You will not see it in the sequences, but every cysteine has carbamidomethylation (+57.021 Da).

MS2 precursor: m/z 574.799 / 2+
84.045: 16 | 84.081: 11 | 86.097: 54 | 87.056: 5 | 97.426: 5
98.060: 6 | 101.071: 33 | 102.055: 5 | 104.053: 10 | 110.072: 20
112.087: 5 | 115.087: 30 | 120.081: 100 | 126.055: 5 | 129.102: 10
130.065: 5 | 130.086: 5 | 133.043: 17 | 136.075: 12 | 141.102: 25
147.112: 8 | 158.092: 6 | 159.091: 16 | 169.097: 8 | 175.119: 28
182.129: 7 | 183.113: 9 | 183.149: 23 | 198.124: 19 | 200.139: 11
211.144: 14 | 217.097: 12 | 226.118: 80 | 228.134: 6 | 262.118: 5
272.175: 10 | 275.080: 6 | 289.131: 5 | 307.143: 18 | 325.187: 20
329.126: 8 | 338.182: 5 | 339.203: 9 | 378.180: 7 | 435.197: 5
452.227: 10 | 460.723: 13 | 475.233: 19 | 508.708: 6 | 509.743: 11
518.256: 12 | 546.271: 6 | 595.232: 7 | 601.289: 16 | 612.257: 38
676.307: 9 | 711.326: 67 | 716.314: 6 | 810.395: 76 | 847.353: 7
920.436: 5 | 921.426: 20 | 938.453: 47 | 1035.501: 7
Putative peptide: LPQVVCNYR, probability 0.99
Modified residues: only the fixed ones | Molecular formula: C50H81N15O14S | Calculated mass: 1147.5808 Da | Matched intensity: 61% | Bond coverage: 8 of 8 | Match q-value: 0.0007 | Cleavage: one end was not made by the enzyme | Order taken from the database: none
Ions assigned: 175.119 (y1), 338.182 (y2), 452.227 (y3), 612.257 (y4), 711.326 (y5), 810.395 (y6), 938.453 (y7), 1035.501 (y8), 518.256 (y8^2+), 211.144 (b2), 339.203 (b3), 158.092 (y1-NH3), 435.197 (y3-NH3), 595.232 (y4-NH3), 921.426 (y7-NH3), 509.743 (y8-NH3^2+), 183.149 (a2), 198.124 (internal PQ-CO), 200.139 (internal QV-CO), 226.118 (internal PQ), 228.134 (internal QV), 275.080 (internal CN), 325.187 (internal PQV), 84.045 (imm. Q-NH3), 86.097 (imm. L/I), 87.056 (imm. N), 101.071 (imm. Q), 112.087 (imm. R-NH3), 133.043 (imm. C(cam)), 136.075 (imm. Y)

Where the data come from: The sample comes from Homo sapiens. Peptides were produced with trypsin as the protease. Spectra were acquired by HCD fragmentation; the instrument was Q Exactive.